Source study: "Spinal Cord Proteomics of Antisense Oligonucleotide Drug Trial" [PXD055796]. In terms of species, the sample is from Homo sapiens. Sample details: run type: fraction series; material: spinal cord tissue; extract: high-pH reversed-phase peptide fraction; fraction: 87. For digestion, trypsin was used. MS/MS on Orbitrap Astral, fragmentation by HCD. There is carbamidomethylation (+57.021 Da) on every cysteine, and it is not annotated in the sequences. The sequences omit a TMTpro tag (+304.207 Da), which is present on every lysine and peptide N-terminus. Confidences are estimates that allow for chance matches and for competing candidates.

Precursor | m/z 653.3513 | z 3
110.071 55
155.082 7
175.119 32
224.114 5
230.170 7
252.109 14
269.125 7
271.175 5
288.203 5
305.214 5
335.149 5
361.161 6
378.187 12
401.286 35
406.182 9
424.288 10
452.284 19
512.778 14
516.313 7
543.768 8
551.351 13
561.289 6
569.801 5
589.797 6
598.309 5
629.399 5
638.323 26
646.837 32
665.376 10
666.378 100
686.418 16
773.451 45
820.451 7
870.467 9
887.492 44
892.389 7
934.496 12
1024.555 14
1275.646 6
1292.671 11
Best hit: FVDPGNHNSGIDLLR
Probability correct: 0.99
Other possibilities: -
Formula: C80[13C]7H137N23[15N]2O26 | Calculated mass: 1957.0342 Da | Share of listed intensity explained: 91% | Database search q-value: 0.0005 | Taxon: Homo sapiens | Observed mass: 1957.032 Da | Residues the ladder does not order: none
Identified fragments:
110.07 immonium H
155.08 internal PG
175.12 y1
224.11 internal NH-CO
252.11 internal NH
269.13 internal PGN
271.18 y2-NH3
288.20 y2
305.21 tag ion
401.29 y3
406.18 internal PGNH
424.29 a1
452.28 b1
512.78 y9(2+)
516.31 y4
551.35 b2
561.29 y10-NH3(2+)
569.80 y10(2+)
589.80 y11-NH3(2+)
598.31 y11(2+)
629.40 y5
638.32 y12-NH3(2+)
646.84 y12(2+)
666.38 b3
686.42 y6
773.45 y7
820.45 b5
870.47 y8-NH3
887.49 y8
934.50 b6
1024.56 y9
1275.65 y12-NH3
1292.67 y12